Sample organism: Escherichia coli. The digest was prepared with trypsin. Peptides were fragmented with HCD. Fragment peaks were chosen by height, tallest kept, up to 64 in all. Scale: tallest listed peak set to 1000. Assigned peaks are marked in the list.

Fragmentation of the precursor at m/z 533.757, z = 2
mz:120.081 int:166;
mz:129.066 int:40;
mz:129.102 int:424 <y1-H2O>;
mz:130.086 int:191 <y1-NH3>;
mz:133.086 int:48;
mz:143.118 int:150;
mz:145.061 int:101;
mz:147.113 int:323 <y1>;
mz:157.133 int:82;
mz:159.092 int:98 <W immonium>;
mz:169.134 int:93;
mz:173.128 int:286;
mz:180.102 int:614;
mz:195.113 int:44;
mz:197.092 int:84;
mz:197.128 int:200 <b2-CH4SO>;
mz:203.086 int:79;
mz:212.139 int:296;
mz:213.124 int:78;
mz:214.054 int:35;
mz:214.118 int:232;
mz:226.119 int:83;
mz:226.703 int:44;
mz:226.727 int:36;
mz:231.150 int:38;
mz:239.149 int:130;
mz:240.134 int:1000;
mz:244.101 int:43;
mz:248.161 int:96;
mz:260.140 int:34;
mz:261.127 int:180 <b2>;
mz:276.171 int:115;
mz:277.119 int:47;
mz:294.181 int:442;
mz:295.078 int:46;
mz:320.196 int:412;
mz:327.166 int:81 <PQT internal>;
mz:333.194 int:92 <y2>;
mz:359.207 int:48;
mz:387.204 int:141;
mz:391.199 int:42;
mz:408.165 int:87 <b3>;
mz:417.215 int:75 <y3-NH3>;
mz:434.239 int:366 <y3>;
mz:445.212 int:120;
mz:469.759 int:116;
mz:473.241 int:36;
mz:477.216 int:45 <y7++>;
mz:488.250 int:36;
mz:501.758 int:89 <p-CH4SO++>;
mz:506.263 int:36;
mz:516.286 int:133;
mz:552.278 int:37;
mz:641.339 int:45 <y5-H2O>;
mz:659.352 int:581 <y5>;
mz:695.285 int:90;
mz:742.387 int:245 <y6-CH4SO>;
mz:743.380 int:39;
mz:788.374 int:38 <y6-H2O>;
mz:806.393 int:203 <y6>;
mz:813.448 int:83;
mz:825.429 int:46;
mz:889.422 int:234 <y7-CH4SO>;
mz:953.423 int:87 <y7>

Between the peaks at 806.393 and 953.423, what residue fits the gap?
With a residue mass of 147.035, methionine (M) with oxidation matches the gap of 147.030.

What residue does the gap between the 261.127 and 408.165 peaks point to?
The interval measures 147.038 and matches methionine (M) with oxidation, residue mass 147.035.

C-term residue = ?
K, lysine.

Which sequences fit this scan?
* IM[Oxidation]M[Oxidation]PQTWK (confidence 99%)